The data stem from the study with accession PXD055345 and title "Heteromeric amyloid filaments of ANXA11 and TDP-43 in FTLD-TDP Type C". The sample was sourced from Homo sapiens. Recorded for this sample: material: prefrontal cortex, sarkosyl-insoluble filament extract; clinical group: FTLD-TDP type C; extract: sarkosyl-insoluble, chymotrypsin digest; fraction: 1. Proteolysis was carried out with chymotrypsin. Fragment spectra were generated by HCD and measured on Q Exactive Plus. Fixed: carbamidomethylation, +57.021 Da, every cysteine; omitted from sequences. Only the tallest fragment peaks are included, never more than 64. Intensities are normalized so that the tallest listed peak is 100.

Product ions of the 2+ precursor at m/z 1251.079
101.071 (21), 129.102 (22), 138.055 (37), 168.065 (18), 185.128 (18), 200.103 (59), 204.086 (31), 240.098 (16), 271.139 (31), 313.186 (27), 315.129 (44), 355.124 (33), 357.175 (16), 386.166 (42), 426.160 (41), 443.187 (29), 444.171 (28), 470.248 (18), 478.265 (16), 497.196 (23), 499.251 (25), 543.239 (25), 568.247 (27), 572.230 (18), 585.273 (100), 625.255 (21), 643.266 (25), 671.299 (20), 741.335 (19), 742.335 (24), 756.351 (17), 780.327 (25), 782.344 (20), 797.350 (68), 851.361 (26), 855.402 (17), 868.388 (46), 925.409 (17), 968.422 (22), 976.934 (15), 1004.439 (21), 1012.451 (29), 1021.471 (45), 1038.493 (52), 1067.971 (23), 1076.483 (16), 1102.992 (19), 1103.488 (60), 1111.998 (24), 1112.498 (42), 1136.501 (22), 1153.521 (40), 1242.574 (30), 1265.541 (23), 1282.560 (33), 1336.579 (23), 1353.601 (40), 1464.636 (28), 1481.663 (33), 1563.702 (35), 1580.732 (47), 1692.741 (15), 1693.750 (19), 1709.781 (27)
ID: QANRDPDAGIDEAQVEQDAQALF, high, 99%
Formula: C104H161N31O41
Cleavages seen: 17 of 22
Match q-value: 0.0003
Source protein: Annexin A5 (ANXA5, P08758)
Residues: 158-180
Taxon: Homo sapiens
Observed mass: 2500.143 Da
Residues whose order the peaks leave open: Q1-A2, N3-R4, P6-D7, Q17-D18, L22-F23
Ion assignments: 478.27: y4; 200.10: b2; 470.25: b4; 585.27: b5; 797.35: b7; 868.39: b8; 925.41: b9; 1038.49: b10; 1153.52: b11; 1282.56: b12; 1353.60: b13; 1481.66: b14; 741.34: b14++; 1580.73: b15; 1709.78: b16; 976.93: b18++; 1012.45: b19++; 1076.48: b20++; 1112.00: b21++; 568.25: b5-NH3; 780.33: b7-NH3; 851.36: b8-NH3; 1021.47: b10-NH3; 1136.50: b11-NH3; 1265.54: b12-NH3; 1336.58: b13-NH3; 1464.64: b14-NH3; 1563.70: b15-NH3; 782.34: b15-NH3++; 1692.74: b16-NH3; 968.42: b18-NH3++; 1067.97: b20-NH3++; 1102.99: b21-H2O++; 1103.49: b21-NH3++; 101.07: a1; 1242.57: parent-NH3++; 185.13: int AL; 271.14: int AQA; 313.19: int QAL; 315.13: int QDA; 357.18: int QVE; 386.17: int DAQA; 443.19: int QDAQ; 444.17: int DEAQ; 1112.50: b21++ iso1; 1693.75: b16-NH3 iso1